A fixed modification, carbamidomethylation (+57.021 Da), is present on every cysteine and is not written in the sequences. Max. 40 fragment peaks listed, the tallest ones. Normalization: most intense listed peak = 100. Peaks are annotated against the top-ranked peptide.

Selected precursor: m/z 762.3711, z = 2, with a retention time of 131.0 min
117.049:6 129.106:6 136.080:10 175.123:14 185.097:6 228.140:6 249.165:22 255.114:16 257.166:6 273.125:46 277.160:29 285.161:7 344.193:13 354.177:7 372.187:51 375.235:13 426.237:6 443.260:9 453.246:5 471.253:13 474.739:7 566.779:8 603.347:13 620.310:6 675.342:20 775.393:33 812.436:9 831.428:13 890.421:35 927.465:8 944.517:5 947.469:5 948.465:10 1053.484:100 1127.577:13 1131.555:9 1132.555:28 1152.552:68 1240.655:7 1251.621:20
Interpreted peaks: y3 375.235 | y5 603.347 | y7 775.393 | y8 890.421 | y9 1053.484 | y10 1152.552 | y11 1251.621 | b4 372.187 | b5 471.253 | b4-H2O 354.177 | b5-H2O 453.246 | a4 344.193 | a5 443.260
Top candidate: GSQVVYDGDLDSLR (prob. 0.99)
Chemical formula: C64H102N18O25
Mass error: +0.9 ppm
Matched intensity: 54%
Cleavages seen: 7 of 13
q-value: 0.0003

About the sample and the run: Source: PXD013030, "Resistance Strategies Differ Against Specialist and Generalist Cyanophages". Sample conditions: organism: Synechococcus; treatment: cyanophage infection. Protease for the digest: trypsin. The fragmentation method was HCD, and the measurements were made on Q Exactive.